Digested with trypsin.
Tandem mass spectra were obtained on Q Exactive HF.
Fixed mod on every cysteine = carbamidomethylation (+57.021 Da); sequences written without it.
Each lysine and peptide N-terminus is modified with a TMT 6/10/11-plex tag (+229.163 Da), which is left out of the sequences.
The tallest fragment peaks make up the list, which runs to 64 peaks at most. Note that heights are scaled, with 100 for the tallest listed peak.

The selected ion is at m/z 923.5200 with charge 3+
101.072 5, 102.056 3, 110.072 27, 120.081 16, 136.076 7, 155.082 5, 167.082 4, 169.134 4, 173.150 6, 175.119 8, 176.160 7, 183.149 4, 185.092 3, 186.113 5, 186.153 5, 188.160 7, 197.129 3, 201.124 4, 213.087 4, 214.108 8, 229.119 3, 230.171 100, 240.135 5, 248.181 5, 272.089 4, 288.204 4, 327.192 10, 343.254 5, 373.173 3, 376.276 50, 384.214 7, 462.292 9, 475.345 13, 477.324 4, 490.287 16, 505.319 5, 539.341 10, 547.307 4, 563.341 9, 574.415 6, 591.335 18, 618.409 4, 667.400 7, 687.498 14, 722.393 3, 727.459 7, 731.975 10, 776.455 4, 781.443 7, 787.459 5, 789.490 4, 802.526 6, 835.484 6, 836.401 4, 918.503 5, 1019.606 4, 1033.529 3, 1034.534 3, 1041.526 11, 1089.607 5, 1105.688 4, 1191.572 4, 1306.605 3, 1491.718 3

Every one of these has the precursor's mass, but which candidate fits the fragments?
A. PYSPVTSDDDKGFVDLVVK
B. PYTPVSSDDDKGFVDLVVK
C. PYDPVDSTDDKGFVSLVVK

Best fit: B
The b and y ion matches total 12 for A, 15 for B and 7 for C.

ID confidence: very strong
Identified fragments:
* 376.276 = y1
* 475.345 = y2
* 574.415 = y3
* 687.498 = y4
* 802.526 = y5
* 1105.688 = y8
* 731.975 = y9++
* 789.490 = y10++
* 1089.607 = y16++
* 490.287 = b2
* 591.335 = b3
* 787.459 = b5
* 1191.572 = b9
* 1306.605 = b10
* 1041.526 = b15++
* 462.292 = a2
* 563.341 = a3
* 120.081 = imm(F)
* 136.076 = imm(Y)
* 230.171 = cleaved tag